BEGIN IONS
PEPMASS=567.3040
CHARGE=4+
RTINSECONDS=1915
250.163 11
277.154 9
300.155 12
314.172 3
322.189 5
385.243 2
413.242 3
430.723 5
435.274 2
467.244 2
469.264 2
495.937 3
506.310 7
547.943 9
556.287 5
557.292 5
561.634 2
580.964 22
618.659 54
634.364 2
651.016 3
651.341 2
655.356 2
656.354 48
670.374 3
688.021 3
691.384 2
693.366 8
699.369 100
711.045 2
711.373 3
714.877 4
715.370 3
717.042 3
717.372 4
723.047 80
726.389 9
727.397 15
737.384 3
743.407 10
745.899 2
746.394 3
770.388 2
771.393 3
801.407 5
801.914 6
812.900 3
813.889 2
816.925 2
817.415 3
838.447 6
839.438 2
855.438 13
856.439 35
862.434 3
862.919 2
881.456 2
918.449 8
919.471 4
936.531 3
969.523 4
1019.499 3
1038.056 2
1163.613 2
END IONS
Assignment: VAEILVENGRPVEFGQALFR, carrying a sodium ion in place of a proton (+21.982 Da) at an undetermined site (high)
Observed mass: 2265.187 Da
Annotation: 300.155: b3, 314.172: internal AEI, 322.189: y2, 385.243: a4, 413.242: b4, 435.274: y3, 506.310: y4, 547.943: y14+++, 580.964: y15+++, 618.659: y16+++, 634.364: y5, 656.354: y17+++, 691.384: y6, 699.369: y18+++, 714.877: b13++, 723.047: y19+++, 737.384: y13-NH3++, 745.899: y13++, 746.394: y13++ isotope, 812.900: y14-NH3++, 816.925: b15++, 838.447: y7, 862.434: y15-NH3++, 1163.613: y10

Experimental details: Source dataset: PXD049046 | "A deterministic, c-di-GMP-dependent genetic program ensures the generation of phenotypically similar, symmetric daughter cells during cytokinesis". Sample from Myxococcus xanthus. Sample conditions: material: cells; treatment: biotin 100 µM and cephalexin 35 µg/ml; time: 4 h; medium: 1% CTT liquid medium; extract: streptavidin enrichment of biotinylated proteins, on-bead tryptic digest. Cleaved with trypsin. These are HCD spectra acquired on Orbitrap Exploris 480.